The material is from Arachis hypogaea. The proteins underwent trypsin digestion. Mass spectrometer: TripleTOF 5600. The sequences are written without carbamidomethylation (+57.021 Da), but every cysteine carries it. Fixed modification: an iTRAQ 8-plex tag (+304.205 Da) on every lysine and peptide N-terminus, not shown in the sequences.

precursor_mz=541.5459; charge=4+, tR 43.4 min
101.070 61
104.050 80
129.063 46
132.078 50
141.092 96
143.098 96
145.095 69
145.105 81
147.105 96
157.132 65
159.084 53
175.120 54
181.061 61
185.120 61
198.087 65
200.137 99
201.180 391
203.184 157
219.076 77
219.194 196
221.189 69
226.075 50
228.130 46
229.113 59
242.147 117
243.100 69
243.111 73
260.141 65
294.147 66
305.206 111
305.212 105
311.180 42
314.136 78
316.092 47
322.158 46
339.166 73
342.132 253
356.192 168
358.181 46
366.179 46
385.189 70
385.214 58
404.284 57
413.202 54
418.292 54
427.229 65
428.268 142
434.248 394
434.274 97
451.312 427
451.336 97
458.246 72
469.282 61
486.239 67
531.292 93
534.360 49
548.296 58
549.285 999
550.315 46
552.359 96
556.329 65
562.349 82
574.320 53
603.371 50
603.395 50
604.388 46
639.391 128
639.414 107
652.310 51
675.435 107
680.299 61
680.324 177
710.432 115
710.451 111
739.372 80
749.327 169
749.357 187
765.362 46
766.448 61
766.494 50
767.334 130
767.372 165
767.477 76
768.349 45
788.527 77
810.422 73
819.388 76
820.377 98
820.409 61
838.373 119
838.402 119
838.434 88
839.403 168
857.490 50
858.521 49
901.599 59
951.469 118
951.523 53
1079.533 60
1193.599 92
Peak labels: 451.31 y1+; 552.36 y2+; 639.39 y3+; 710.43 y4+; 857.49 y5+; 434.25 b1+; 549.29 b2+; 680.32 b3+; 838.40 b5+; 951.47 b6+; 1079.53 b7+; 1193.60 b8+; 534.36 y2-H2O+; 749.36 b4-H2O+; 820.38 b5-H2O+; 356.19 int LQN; 427.23 int ALQN; 101.07 imm. Q; 104.05 imm. M; 305.21 whole tag
Assignment: EDMSALQNLFASTK
P(correct): 99%
Close rivals: none
Formula: C80[13C]14H155N23[15N]2O30S | Intensity explained: 35% | Bond coverage: 12 of 13 | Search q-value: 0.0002 | Neutral mass: 2162.154 Da